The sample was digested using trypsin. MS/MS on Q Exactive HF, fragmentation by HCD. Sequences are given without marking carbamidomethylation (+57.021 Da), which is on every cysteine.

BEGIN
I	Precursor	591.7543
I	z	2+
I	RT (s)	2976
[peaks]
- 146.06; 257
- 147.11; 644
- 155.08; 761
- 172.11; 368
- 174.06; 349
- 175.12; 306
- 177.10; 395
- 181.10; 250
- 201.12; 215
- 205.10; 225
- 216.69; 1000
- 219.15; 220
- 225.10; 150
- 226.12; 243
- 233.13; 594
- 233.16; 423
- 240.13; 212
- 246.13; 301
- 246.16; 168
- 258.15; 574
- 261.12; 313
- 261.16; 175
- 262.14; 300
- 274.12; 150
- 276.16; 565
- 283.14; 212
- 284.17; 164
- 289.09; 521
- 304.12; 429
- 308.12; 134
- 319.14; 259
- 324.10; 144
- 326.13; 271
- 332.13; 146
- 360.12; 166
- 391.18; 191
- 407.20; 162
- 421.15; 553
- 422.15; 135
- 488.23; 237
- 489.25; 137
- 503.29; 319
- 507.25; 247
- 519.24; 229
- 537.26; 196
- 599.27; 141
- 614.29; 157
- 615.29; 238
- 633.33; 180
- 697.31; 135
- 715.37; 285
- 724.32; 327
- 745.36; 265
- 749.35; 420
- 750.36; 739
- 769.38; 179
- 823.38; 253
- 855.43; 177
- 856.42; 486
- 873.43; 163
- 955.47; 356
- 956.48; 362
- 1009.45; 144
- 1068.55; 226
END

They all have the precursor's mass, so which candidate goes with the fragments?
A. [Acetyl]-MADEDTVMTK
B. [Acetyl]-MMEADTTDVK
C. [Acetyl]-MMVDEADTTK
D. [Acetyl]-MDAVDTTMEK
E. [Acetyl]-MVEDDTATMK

D

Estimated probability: 99%
Assigned peaks: a1 (146.06), y1 (147.11), b1 (174.06), y2-H2O (258.15), y2 (276.16), b2 (289.09), a3 (332.13), b3 (360.12), y3 (407.20), y6 (724.32), y7 (823.38), y9 (1009.45)